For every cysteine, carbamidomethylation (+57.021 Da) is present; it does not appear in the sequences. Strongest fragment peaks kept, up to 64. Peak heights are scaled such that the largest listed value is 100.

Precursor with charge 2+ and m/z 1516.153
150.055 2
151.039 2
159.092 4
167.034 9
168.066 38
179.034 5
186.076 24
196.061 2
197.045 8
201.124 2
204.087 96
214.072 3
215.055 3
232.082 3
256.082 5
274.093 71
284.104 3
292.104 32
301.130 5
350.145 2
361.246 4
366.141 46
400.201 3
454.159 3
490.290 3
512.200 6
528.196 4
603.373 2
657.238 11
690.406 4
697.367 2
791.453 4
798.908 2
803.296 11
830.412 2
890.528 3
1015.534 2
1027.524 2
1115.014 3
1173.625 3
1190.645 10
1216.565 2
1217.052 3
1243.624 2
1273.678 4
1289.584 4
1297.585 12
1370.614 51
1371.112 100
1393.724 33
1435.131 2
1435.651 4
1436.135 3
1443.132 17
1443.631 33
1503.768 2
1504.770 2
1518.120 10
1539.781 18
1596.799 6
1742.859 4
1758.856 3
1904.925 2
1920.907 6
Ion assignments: y3 +TLK (361.246), y4 +E (490.290), y5 +L (603.373), y6 +S (690.406), y7 +T (791.453), y8 +V (890.528), b2 +WN (301.130), b3 +V (400.201), b7 (830.412), b2-NH3 (284.104), b9-NH3 (1027.524), ox HexNAc-2H2O (168.066), ox HexNAc-H2O (186.076), ox HexNAc (204.087), ox NeuAc-H2O (274.093), ox NeuAc (292.104), ox HexHexNAc (366.141), ox HexHexNAcFuc (512.200), ox Hex2HexNAc (528.196), ox HexHexNAcNeuAc (657.238), Y1^2 (697.367), Y2^2 (798.908), Y0 (1190.645), Y1 (1393.724), Y1+Fuc (1539.781), Y2 (1596.799), Y2+Fuc (1742.859), Y3 (1758.856), Y4 (1920.907), int(VT) (201.124), imm. W (159.092)
Sequence: WNVTSLETLK with an N-glycan of about 1841 Da, composition not settled
Estimated probability: 0.90
Competing matches: n/a

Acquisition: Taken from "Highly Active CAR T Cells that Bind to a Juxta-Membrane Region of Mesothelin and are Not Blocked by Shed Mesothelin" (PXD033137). The material is from Homo sapiens. The sample: extract: anti-MSLN affinity-purified shed MSLN, trypsin digest; fraction: fraction 3. Protease used: trypsin. Tandem mass spectra were obtained on Orbitrap Fusion.